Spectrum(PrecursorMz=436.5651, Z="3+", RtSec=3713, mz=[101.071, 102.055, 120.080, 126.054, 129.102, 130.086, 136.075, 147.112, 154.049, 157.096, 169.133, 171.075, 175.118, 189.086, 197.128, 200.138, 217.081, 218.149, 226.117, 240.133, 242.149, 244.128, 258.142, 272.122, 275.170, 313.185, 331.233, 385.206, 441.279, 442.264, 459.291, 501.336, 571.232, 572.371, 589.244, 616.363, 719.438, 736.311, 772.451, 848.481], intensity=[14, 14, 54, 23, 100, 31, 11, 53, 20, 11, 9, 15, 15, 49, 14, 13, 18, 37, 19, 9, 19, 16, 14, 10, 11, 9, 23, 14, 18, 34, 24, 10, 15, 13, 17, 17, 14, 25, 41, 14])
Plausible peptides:
- SEDKEFIQLAK | 99%
Mods: none
Elemental formula: C58H94N14O20
Theoretical neutral mass: 1306.6769 Da
Error: -2.6 ppm
Explained intensity: 73%
Protein match: SLC13A2_3_5 (MEDL_1255, A0A8S3PP97)
Organism: Mytilus edulis
Residues the ladder does not order: S1-E2, D3-K4
Annotated peaks: 101.071: imm(Q), 102.055: imm(E), 120.080: imm(F), 129.102: y1-H2O+, 130.086: y1-NH3+, 147.112: y1+, 189.086: a2+, 200.138: y2-H2O+, 217.081: b2+, 218.149: y2+, 240.133: internal KE-H2O, 242.149: internal IQ, 244.128: internal DK, 258.142: internal KE, 313.185: internal QLA, 331.233: y3+, 441.279: y4-H2O+, 442.264: y4-NH3+, 459.291: y4+, 571.232: b5-H2O+, 572.371: y5+, 589.244: b5+, 719.438: y6+, 736.311: b6+, 848.481: y7+

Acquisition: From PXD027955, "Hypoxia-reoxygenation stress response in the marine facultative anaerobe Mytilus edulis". Origin (species): Mytilus edulis. The sample: material: digestive gland mitochondria; extract: phosphoprotein enrichment; treatment: hypoxia-reoxygenation (10 min anoxia, 15 min reoxygenation). The protein sample was treated with trypsin for digestion. Note that the instrument was Q Exactive.